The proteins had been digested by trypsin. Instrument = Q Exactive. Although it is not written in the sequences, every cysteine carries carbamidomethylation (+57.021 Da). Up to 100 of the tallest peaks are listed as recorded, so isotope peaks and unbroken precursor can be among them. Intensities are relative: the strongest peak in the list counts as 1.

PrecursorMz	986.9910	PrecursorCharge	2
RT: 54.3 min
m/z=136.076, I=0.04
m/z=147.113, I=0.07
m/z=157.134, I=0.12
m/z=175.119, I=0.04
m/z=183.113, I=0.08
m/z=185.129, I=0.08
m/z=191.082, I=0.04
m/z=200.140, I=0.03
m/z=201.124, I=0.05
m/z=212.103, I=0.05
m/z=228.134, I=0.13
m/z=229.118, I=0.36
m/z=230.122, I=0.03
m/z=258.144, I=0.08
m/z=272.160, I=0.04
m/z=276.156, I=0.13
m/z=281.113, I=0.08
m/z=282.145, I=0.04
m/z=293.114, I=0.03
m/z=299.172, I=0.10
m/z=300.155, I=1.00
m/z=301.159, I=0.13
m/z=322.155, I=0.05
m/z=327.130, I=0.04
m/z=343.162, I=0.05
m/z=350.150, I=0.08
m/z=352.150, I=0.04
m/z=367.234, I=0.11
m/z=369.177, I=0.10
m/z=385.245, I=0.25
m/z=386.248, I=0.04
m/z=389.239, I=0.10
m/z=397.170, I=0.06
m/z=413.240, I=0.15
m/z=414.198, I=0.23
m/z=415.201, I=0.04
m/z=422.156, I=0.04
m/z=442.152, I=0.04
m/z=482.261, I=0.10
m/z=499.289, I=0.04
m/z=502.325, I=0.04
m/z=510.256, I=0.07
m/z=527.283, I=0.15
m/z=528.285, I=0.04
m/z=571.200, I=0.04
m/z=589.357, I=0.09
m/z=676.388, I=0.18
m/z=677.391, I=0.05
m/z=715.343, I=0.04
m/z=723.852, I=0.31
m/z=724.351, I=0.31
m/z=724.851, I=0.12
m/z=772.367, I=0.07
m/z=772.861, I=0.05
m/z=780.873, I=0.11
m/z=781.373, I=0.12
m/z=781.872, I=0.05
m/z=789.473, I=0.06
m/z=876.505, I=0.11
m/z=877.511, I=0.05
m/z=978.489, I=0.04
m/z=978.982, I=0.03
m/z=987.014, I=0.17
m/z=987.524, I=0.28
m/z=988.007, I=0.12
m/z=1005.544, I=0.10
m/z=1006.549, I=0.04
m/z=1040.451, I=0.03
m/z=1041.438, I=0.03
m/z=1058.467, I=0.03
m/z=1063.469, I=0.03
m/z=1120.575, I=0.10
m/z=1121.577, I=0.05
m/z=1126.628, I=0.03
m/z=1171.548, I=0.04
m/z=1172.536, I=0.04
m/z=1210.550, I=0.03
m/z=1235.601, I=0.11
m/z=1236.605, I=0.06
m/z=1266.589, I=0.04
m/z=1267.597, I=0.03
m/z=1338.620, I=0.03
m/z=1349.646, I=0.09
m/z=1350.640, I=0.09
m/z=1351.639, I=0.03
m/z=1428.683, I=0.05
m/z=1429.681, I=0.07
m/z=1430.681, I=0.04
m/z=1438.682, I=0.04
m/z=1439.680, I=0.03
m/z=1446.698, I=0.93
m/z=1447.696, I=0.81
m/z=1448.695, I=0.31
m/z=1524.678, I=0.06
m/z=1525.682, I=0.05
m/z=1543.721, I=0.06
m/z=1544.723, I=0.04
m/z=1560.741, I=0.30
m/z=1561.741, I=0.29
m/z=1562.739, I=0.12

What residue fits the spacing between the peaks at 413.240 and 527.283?
The gap comes to 114.043. The residue that fits is asparagine (N), residue mass 114.043.

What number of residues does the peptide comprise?
Peptide length = 18 residues.

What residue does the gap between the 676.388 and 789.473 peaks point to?
The spacing of 113.085 matches leucine or isoleucine (L/I), whose residue mass is 113.084.

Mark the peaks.
y1	147.113
internal AI-CO	157.134
internal AI	185.129
internal IN-CO	200.140
a2	201.124
internal NP	212.103
internal IN	228.134
b2	229.118
b2 iso1	230.122
y2-H2O	258.144
a3	272.160
y2	276.156
b3-H2O	282.145
internal AIN	299.172
b3	300.155
b3 iso1	301.159
internal PND	327.130
a4	385.245
a4 iso1	386.248
y3	389.239
b4	413.240
internal DAIN	414.198
internal DAIN iso1	415.201
internal PNDD	442.152
a5	499.289
y4	502.325
b5-NH3	510.256
b5	527.283
b5 iso1	528.285
internal PNDDE	571.200
y5	589.357
y6	676.388
y6 iso1	677.391
y13-NH3++	715.343
y13++	723.852
y13++ iso1	724.351
y13++ iso2	724.851
y14-NH3++	772.367
y14-NH3++ iso1	772.861
y14++	780.873
y14++ iso1	781.373
y14++ iso2	781.872
y7	789.473
y8	876.505
y8 iso1	877.511
y9	1005.544
y9 iso1	1006.549
y10	1120.575
y10 iso1	1121.577
y11	1235.601
y11 iso1	1236.605
y12	1349.646
y12 iso1	1350.640
y12 iso2	1351.639
y13-H2O	1428.683
y13-NH3	1429.681
y13-NH3 iso1	1430.681
y13	1446.698
y13 iso1	1447.696
y13 iso2	1448.695
y14-NH3	1543.721
y14-NH3 iso1	1544.723
y14	1560.741
y14 iso1	1561.741
y14 iso2	1562.739

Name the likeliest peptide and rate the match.
LDAINPNDDESLSSLIEK
Confidence: 0.99

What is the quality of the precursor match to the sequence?
The calculated m/z equals 986.9891; accordingly, the error equals +1.9 ppm.

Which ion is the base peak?
The m/z 300.155 peak is b3, meaning the first 3 residues (LDA), charge 1+.

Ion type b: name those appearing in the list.
b2, b3, b4 and b5.